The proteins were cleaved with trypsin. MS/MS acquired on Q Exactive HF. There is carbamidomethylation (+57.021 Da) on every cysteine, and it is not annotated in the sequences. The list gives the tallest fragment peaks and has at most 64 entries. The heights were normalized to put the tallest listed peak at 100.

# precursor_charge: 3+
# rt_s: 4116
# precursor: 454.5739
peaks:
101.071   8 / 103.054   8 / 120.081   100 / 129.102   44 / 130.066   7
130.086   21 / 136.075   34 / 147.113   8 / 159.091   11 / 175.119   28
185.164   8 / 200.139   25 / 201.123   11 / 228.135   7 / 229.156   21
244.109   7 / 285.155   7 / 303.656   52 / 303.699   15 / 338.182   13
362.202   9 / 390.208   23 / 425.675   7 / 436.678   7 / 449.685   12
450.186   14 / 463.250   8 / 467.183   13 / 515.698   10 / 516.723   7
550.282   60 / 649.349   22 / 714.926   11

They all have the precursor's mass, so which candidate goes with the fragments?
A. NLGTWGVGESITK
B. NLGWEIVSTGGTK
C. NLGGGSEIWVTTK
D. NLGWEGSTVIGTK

NLGWEIVSTGGTK (B). Matched ions (b and y): 3 for A, 7 for B, 3 for C and 3 for D.

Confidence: 99%
Fragment ions: 129.10 -> y1-H2O, 130.09 -> y1-NH3, 147.11 -> y1, 159.09 -> immonium W, 200.14 -> a2, 228.14 -> b2, 285.16 -> b3, 362.20 -> y4, 463.25 -> y5, 550.28 -> y6, 649.35 -> y7